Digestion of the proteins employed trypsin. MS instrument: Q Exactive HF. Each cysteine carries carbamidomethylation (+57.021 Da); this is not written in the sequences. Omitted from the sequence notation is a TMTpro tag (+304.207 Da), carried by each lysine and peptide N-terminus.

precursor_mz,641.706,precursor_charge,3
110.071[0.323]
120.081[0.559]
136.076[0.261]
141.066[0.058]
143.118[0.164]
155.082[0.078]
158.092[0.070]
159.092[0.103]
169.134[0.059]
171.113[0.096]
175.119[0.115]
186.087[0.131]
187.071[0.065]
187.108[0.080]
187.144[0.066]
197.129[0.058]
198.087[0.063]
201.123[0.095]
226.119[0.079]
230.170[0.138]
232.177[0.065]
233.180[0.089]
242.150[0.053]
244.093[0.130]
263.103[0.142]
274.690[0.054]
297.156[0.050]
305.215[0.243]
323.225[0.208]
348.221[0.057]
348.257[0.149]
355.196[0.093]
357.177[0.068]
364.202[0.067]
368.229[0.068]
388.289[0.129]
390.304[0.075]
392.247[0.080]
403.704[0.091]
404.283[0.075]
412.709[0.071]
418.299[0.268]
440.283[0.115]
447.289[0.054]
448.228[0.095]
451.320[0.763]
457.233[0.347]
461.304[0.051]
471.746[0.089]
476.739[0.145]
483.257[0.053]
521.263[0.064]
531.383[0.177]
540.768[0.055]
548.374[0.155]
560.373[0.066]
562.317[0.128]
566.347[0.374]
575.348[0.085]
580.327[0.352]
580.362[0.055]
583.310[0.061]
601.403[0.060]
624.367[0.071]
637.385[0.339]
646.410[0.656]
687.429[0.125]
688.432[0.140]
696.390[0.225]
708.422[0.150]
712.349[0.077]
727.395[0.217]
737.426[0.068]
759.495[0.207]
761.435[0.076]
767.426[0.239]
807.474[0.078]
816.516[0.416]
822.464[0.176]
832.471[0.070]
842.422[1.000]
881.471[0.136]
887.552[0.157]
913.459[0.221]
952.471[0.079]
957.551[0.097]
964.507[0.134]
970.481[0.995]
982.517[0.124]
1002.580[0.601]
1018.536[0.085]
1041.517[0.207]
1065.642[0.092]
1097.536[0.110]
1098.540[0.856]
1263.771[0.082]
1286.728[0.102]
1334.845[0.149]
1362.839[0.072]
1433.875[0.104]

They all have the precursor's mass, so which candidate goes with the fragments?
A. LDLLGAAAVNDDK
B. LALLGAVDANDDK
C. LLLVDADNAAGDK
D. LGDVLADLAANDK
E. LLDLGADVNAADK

E, which is LLDLGADVNAADK.

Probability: 0.99
Peak labels:
y1 451.32
b3 646.41
b7 1002.58
b5 816.52
y2 566.35
y3 637.39
b1 418.30
cleaved tag 305.22
b4 759.50
b2 531.38
y5 822.46
b6 887.55
y4 708.42
internal GAD 244.09
b10 1286.73
a1 390.30
internal DLGA 357.18
internal LGA 242.15